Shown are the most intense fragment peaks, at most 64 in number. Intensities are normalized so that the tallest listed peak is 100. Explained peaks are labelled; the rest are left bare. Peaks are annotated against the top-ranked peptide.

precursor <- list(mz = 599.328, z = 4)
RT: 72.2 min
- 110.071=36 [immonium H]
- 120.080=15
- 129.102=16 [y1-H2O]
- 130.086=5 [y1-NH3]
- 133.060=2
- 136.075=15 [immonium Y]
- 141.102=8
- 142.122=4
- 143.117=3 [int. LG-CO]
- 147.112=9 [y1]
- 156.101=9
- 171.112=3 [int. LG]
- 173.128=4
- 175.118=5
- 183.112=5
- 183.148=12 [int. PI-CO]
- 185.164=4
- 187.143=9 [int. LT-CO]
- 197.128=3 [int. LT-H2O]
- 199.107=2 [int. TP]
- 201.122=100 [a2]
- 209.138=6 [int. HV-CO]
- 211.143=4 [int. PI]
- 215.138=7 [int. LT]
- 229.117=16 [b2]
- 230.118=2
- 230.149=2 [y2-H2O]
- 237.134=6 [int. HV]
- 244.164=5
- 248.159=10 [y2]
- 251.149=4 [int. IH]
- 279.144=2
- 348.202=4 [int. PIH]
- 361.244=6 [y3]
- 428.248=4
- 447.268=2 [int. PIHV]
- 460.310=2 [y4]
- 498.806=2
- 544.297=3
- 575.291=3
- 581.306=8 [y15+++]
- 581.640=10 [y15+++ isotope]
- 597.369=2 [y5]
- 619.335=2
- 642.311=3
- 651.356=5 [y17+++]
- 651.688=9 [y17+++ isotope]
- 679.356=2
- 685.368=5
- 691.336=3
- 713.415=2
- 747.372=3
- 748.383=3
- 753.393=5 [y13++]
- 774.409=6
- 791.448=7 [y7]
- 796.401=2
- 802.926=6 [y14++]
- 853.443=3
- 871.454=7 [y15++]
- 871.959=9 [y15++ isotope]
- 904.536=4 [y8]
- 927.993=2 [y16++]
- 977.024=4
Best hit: DILTPIHVEATYHLGHHVITK, secure
Modified residues: none
Formula: C110H172N30O30
Monoisotopic mass: 2393.2856 Da
Share of listed intensity explained: 75%
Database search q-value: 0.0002
Precursor neutral mass: 2393.283 Da

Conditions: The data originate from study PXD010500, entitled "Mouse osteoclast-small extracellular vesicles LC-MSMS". Sample source (organism): Mus musculus. Experimental condition: strain: RAW264.7; material: small extracellular vesicles from maturing osteoclasts; treatment: RANKL 100 ng/mL and M-CSF 10 ng/mL; medium: alpha-MEM with 10% FBS; extract: 100,000 g pellet, tryptic digest. Proteins were digested with trypsin. Instrument for these spectra: Q Exactive.